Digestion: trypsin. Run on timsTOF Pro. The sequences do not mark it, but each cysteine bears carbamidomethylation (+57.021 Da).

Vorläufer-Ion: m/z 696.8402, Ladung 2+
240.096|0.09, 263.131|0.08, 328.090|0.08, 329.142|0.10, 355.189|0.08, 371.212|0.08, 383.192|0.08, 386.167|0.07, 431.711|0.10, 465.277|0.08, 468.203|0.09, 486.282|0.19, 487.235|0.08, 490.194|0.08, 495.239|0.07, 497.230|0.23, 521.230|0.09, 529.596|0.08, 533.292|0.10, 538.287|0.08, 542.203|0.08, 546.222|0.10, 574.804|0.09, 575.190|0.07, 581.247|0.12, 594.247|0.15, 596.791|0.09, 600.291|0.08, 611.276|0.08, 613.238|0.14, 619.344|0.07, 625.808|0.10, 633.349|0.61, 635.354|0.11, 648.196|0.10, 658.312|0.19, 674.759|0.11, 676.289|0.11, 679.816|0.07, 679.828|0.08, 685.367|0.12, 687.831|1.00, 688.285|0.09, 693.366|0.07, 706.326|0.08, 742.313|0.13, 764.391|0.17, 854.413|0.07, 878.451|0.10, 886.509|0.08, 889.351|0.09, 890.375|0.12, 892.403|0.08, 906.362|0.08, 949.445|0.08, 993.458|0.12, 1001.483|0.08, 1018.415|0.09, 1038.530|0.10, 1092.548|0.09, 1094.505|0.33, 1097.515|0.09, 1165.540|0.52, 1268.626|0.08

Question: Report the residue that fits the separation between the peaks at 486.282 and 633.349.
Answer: With a residue mass of 147.068, phenylalanine (F) matches the gap of 147.067.

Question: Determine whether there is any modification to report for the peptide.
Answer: Modifications to report: none.

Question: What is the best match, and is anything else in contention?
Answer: QVATDNMFEPLK
Confidence: almost certain, 99%
Other contenders: n/a

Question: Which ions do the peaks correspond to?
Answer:
486.282 y4
633.349 y5 +F
764.391 y6 +M
993.458 y8 +DN
497.230 y8 2+
1094.505 y9 +T
1165.540 y10 +A
611.276 b6-H2O
742.313 b7-H2O
1018.415 b9-H2O
687.831 precursor-H2O 2+

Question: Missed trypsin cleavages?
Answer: No site was missed.

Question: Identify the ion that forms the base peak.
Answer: m/z 687.831 is precursor-H2O 2+: the whole peptide after loss of water.

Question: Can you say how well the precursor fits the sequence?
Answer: That is an error of -6.9 ppm, since the calculated m/z is 696.8450.